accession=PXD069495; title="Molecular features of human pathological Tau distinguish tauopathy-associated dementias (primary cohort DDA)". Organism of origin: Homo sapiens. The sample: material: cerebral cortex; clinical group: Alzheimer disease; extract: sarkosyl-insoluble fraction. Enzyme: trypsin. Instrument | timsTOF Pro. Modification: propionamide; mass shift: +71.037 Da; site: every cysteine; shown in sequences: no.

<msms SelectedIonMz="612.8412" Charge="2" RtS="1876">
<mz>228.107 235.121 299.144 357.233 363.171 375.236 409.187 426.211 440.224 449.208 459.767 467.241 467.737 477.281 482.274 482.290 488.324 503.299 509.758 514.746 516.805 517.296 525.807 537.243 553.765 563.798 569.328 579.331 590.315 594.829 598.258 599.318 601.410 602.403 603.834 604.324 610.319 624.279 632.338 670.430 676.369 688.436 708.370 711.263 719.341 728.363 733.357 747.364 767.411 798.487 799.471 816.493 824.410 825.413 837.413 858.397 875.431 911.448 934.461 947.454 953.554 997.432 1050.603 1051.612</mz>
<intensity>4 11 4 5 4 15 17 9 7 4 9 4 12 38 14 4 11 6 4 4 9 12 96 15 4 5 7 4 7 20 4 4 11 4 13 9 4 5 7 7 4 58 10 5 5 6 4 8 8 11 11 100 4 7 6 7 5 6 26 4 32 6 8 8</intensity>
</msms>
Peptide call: SSPHQSLLSIR, 0.99
Modified residues: none; Precursor mass error: +4.6 ppm; Intensity explained: 65%; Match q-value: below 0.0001; Neutral mass: 1223.668 Da; Termini: one end was not made by the enzyme; Order not fixed by the main ion series: S9-R11
Marked peaks: internal PH = 235.121; y3 = 375.236; b4 = 409.187; y8²⁺ = 477.281; y4 = 488.324; y9-H2O²⁺ = 516.805; y9-NH3²⁺ = 517.296; y9²⁺ = 525.807; b5 = 537.243; y10²⁺ = 569.328; y5 = 601.410; parent-H2O²⁺ = 603.834; parent-NH3²⁺ = 604.324; b6 = 624.279; y6-H2O = 670.430; y6 = 688.436; b7-H2O = 719.341; y7-H2O = 798.487; y7-NH3 = 799.471; y7 = 816.493; y8 = 953.554; y9 = 1050.603; y9 13C = 1051.612